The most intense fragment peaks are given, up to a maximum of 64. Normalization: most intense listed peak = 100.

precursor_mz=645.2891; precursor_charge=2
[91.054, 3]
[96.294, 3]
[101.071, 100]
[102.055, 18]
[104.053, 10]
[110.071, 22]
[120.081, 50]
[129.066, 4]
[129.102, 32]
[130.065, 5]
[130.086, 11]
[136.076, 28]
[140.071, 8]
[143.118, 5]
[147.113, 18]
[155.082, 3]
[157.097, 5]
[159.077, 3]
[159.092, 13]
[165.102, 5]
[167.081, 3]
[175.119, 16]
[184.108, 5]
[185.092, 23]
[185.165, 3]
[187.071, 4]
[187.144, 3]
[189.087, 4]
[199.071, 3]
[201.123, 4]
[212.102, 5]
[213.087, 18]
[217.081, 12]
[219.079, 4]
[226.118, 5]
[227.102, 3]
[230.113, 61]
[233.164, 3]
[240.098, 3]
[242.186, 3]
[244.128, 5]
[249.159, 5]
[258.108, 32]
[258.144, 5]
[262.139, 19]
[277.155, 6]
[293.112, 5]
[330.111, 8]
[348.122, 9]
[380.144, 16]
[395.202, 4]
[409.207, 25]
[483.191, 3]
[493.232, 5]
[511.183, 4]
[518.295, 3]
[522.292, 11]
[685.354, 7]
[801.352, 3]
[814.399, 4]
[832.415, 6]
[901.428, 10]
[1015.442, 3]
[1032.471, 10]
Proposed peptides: {"[Carbamidomethyl]-AEMSEYLFDK": "moderate, 80%", "anything else": "very low, 20%"}
Observed mass: 1288.564 Da
Peak annotations: 101.07 = a1, 102.06 = imm. E, 104.05 = imm. M, 120.08 = imm. F, 129.07 = b1, 129.10 = y1-H2O, 130.09 = y1-NH3, 136.08 = imm. Y, 147.11 = y1, 189.09 = int SE-CO, 199.07 = int SE-H2O, 217.08 = int SE, 219.08 = int MS, 230.11 = a2, 240.10 = b2-H2O, 244.13 = y2-H2O, 249.16 = int YL-CO, 258.11 = b2, 262.14 = y2, 277.16 = int YL, 293.11 = int EY, 330.11 = int EMS-H2O, 348.12 = int EMS, 380.14 = int SEY, 409.21 = y3, 493.23 = int SEYL, 511.18 = int MSEY, 522.29 = y4, 685.35 = y5, 814.40 = y6, 901.43 = y7, 1015.44 = y8-NH3, 1032.47 = y8

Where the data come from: organism=Escherichia coli. Digest: trypsin. Instrument: Q Exactive, HCD.